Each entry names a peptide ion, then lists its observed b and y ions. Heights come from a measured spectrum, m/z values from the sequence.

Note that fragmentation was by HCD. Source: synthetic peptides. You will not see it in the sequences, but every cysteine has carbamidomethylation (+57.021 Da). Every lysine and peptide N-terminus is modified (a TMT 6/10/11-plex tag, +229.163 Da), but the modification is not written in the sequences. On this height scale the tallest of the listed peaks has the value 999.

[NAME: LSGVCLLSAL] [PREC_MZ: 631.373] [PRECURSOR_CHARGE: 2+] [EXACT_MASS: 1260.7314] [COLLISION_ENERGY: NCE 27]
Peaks
> 132.10;103 = y1
> 203.14;218 = y2
> 290.17;195 = y3
> 343.25;34 = b1
> 403.26;46 = y4
> 586.38;287 = b4
> 746.41;838 = b5
> 859.49;999 = b6
> 972.57;505 = b7
> 1059.61;172 = b8
> 1130.64;23 = b9
END

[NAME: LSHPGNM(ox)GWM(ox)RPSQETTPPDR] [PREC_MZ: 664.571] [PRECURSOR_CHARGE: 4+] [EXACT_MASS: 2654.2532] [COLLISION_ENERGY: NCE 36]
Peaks
> 175.12;320 = y1
> 242.63;50 = y4^2
> 284.18;80 = b3^2
> 332.70;20 = b4^2
> 343.25;110 = b1
> 361.21;130 = b5^2
> 387.20;50 = y3
> 418.23;140 = b6^2
> 430.29;350 = b2
> 484.25;210 = y4
> 491.75;50 = b7^2
> 520.26;30 = b8^2
> 567.35;999 = b3
> 585.30;80 = y5
> 614.30;20 = b14^3
> 642.32;70 = y11^2
> 686.35;110 = y6
> 690.99;40 = b16^3
> 696.98;180 = y18^3
> 715.84;70 = y12^2
> 808.88;40 = y13^2
> 815.39;60 = y7
> 835.46;20 = b6
> 837.39;110 = y14^2
> 943.45;20 = y8
> 967.93;30 = y16^2
> 996.44;60 = y17^2
> 1127.53;110 = y10
END

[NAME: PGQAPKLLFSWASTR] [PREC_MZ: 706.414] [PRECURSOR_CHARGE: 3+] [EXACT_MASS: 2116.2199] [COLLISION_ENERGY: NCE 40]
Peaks
> 175.12;999 = y1
> 276.17;110 = y2
> 327.22;40 = b1
> 354.18;40 = y6^2
> 363.20;140 = y3
> 384.24;280 = b2
> 434.24;190 = y4
> 512.30;899 = b3
> 519.33;799 = b6^2
> 575.87;739 = b7^2
> 583.34;689 = b4
> 620.32;250 = y5
> 632.41;709 = b8^2
> 705.95;480 = b9^2
> 749.46;629 = b10^2
> 767.95;719 = y11^2
> 803.47;310 = y12^2
> 842.50;140 = b11^2
> 854.42;529 = y7
> 867.50;120 = y13^2
> 878.02;110 = b12^2
> 896.01;150 = y14^2
> 921.54;120 = b13^2
> 967.50;400 = y8
> 972.06;290 = b14^2
> 1080.58;350 = y9
> 1437.84;50 = y10
> 1534.89;300 = y11
> 1605.93;90 = y12
> 1791.01;70 = y14
END

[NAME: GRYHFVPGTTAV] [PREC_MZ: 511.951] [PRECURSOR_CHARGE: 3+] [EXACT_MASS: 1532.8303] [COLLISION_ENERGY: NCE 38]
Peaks
> 118.09;240 = y1
> 189.12;200 = y2
> 372.21;70 = b4^2
> 443.29;10 = b2
> 445.75;390 = b5^2
> 495.28;999 = b6^2
> 543.81;60 = b7^2
> 572.32;420 = b8^2
> 606.36;20 = b3
> 622.84;250 = b9^2
> 673.36;160 = b10^2
> 708.88;40 = b11^2
> 743.42;20 = b4
> 890.48;60 = b5
> 989.55;170 = b6
END

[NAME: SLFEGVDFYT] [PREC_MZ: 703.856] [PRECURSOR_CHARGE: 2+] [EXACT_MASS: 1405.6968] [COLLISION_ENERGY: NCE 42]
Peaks
> 120.07;20 = y1
> 283.13;60 = y2
> 317.20;180 = b1
> 430.29;320 = b2
> 577.35;400 = b3
> 706.40;430 = b4
> 763.42;689 = b5
> 862.49;140 = b6
> 977.51;999 = b7
> 1124.58;30 = b8
END

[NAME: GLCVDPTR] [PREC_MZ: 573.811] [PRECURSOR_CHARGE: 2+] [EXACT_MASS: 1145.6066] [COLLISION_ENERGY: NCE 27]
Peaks
> 175.12;60 = y1
> 373.22;999 = y3
> 400.28;10 = b2
> 560.31;10 = b3
> 659.37;10 = b4
> 774.40;719 = b5
> 972.50;20 = b7
END

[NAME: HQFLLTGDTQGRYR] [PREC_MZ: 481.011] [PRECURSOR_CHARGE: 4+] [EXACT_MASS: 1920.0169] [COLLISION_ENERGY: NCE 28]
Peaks
> 175.12;30 = y1
> 184.12;20 = b1^2
> 247.65;10 = y3^2
> 248.15;370 = b2^2
> 321.68;589 = b3^2
> 338.18;20 = y2
> 351.84;10 = y9^3
> 367.23;250 = b1
> 378.22;260 = b4^2
> 390.71;330 = y6^2
> 434.77;30 = b5^2
> 448.22;40 = y7^2
> 476.73;360 = y8^2
> 485.29;20 = b6^2
> 494.28;10 = y3
> 495.29;300 = b2
> 527.26;919 = y9^2
> 583.80;999 = y10^2
> 640.34;370 = y11^2
> 642.36;190 = b3
> 713.88;80 = y12^2
> 714.38;80 = b11^2
> 755.44;70 = b4
END

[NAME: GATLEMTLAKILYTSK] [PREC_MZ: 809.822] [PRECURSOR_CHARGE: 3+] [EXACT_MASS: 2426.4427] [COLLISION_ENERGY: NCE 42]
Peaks
> 287.19;280 = b1
> 358.23;260 = b2
> 376.28;999 = y1
> 459.28;420 = b3
> 463.31;430 = y2
> 564.36;549 = y3
> 572.36;310 = b4
> 655.93;130 = y7^2
> 691.44;160 = y8^2
> 701.40;649 = b5
> 727.42;450 = y4
> 737.94;869 = b10^2
> 747.99;130 = y9^2
> 794.48;330 = b11^2
> 832.44;340 = b6
> 840.50;470 = y5
> 851.02;310 = b12^2
> 933.49;360 = b7
> 953.59;190 = y6
> 1046.58;200 = b8
> 1117.61;170 = b9
END

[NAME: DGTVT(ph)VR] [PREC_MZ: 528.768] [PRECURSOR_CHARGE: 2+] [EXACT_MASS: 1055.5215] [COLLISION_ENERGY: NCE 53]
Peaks
> 175.12;999 = y1
> 274.19;130 = y2
> 345.20;160 = b1
> 402.22;180 = b2
> 503.27;380 = b3
> 602.33;70 = b4
END

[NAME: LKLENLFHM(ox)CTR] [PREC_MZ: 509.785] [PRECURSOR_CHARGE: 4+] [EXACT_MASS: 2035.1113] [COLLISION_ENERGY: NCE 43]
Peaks
> 175.12;90 = y1
> 276.17;40 = y2
> 343.25;90 = b1
> 350.76;110 = b2^2
> 360.65;20 = y5^2
> 407.30;120 = b3^2
> 434.18;20 = y6^2
> 436.20;110 = y3
> 471.82;470 = b4^2
> 485.30;10 = b8^3
> 528.84;999 = b5^2
> 583.23;30 = y4
> 585.39;220 = b6^2
> 658.92;60 = b7^2
> 720.29;20 = y5
> 1056.68;20 = b5
END

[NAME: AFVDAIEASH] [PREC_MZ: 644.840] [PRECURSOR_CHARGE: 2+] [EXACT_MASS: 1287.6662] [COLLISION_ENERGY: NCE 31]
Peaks
> 156.08;999 = y1
> 243.11;480 = y2
> 301.21;80 = b1
> 314.15;200 = y3
> 443.19;100 = y4
> 448.28;80 = b2
> 547.34;80 = b3
> 556.27;20 = y5
> 627.31;80 = y6
> 662.37;330 = b4
> 733.41;420 = b5
> 846.49;230 = b6
> 975.53;250 = b7
> 988.47;10 = y9
> 1046.57;190 = b8
> 1133.60;160 = b9
END